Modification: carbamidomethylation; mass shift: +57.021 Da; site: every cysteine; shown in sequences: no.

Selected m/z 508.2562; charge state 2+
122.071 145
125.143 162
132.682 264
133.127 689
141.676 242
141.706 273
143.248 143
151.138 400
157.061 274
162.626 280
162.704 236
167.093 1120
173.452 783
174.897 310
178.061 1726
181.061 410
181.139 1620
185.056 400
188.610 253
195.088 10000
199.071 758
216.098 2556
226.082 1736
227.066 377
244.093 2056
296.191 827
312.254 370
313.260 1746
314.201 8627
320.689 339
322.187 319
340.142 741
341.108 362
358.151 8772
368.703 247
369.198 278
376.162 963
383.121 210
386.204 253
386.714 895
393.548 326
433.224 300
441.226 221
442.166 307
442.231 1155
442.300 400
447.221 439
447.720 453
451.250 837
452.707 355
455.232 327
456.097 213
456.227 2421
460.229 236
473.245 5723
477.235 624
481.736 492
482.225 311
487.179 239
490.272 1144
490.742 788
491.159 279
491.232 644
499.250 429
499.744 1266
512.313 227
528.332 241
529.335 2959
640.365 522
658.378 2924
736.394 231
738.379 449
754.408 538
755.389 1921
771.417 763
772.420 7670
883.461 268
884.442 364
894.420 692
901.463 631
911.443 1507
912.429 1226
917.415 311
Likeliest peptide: NENESEK(+4)R(+6), probability 0.99
PTMs: a SILAC label on K7 and a heavy SILAC label on R8
Calculated mass: 1014.4975 Da
Bond coverage: 7 of 7
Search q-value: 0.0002
Measured neutral mass: 1014.498 Da
Order not fixed by the main ion series: none
Peak labels:
| m/z | ion |
|---|---|
| 181.139 | y1 |
| 216.098 | a2 |
| 226.082 | b2-H2O |
| 227.066 | b2-NH3 |
| 244.093 | b2 |
| 313.260 | y2 |
| 320.689 | y5-H2O++ |
| 341.108 | b3-NH3 |
| 386.714 | y6++ |
| 442.231 | y7-H2O++ |
| 442.300 | y3 |
| 487.179 | b4 |
| 499.250 | parent-H2O++ |
| 499.744 | parent-NH3++ |
| 512.313 | y4-NH3 |
| 529.335 | y4 |
| 640.365 | y5-H2O |
| 658.378 | y5 |
| 754.408 | y6-H2O |
| 755.389 | y6-NH3 |
| 772.420 | y6 |
| 883.461 | y7-H2O |
| 884.442 | y7-NH3 |
| 901.463 | y7 |

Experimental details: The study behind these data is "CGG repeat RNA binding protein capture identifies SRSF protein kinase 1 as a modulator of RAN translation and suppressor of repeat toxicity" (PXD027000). The sample under study is from Homo sapiens. Sample conditions: strain: HEK293T; material: cells; extract: FLAG pull-down of PP7-tagged RNA. enzyme=trypsin. Instrument = Orbitrap Fusion; fragmentation = HCD.